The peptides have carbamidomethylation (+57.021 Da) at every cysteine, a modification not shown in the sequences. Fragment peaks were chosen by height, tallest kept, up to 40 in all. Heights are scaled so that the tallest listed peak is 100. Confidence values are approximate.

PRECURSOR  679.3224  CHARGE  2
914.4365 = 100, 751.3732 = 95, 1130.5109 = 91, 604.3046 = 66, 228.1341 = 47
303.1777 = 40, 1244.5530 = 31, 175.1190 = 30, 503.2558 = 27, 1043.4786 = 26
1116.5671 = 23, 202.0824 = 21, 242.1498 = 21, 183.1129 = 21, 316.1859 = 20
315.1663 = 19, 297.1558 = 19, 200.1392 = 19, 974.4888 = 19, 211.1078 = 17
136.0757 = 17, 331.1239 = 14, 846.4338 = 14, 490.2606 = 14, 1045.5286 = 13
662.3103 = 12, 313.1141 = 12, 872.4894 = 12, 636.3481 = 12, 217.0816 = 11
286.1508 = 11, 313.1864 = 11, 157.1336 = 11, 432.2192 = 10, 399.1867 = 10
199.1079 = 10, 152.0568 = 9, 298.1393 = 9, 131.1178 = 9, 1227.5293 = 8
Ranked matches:
  INSEYFTAEQR - 99%
Modifications: none
Calculated monoisotopic mass: 1356.6310 Da
Error: -0.5 ppm
Matched intensity: 76%
Protein match: Plectin (PLEC, Q15149)
Position in protein: 3065-3075
Species: Homo sapiens
Annotation:
imm Y 136.0757
y1 175.1190
a2 200.1392
internal NS 202.0824
b2-NH3 211.1078
internal SE 217.0816
b2 228.1341
y2-NH3 286.1508
b3-H2O 297.1558
b3-NH3 298.1393
y2 303.1777
internal NSE-H2O 313.1141
b3 315.1663
internal NSE 331.1239
y3 432.2192
y4 503.2558
y5 604.3046
y6 751.3732
y7 914.4365
y8 1043.4786
y9 1130.5109
y10-NH3 1227.5293
y10 1244.5530

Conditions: Sample from Homo sapiens. Conditions of this sample: clinical group: histologically normal; time: adult; material: monocytes; extract: basic reversed-phase peptide fractionation; method: basic reversed-phase fractionation, LTQ Orbitrap Elite; fraction: 17. Ion dissociation was performed by HCD.